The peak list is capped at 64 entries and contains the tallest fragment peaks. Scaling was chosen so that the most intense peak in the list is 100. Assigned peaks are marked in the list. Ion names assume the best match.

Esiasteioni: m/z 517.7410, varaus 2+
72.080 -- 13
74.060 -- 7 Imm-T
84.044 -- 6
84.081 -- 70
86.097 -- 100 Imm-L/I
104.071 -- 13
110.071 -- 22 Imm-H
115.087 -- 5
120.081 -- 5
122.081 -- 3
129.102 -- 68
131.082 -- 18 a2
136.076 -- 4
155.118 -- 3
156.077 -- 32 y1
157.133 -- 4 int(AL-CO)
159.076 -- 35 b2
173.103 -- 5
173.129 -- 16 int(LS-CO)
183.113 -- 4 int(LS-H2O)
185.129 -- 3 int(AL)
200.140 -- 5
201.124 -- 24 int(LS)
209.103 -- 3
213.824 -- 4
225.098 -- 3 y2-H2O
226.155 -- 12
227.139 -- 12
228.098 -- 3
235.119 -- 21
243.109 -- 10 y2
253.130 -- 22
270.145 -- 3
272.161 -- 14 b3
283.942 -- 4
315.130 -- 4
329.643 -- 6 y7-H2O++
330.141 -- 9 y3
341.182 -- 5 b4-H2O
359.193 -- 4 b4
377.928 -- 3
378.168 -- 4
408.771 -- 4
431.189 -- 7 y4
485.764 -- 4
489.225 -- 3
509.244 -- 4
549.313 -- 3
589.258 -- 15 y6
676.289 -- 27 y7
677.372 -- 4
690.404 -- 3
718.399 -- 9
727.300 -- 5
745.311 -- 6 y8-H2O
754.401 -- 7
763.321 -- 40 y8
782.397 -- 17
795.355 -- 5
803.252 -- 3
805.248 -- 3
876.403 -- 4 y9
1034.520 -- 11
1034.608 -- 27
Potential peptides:
1) SALSSASTSSH (confidence 0.99)
PTMs: none | Theoretical neutral mass: 1033.4676 Da | Error: -0.2 ppm | Cleavages seen: 8 of 10 | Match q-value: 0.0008 | Species: Homo sapiens | Stretches of unproven order: S1-A2, A6-S7

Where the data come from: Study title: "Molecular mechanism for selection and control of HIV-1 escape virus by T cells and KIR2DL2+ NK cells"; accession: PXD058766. Species listed for the study: Homo sapiens and Human immunodeficiency virus 1. Sample conditions: strain: CD4.221-C*12:02; material: B lymphoblastoid cells; treatment: HIV-1 NL4-3 PolV472A infection; genotype: virus Pol V472A mutant; time: 3 days post infection; extract: HLA class I peptides (W6/32 immunoprecipitation); fraction: odd fraction pool. Protease: none. Instrument used: Q Exactive HF.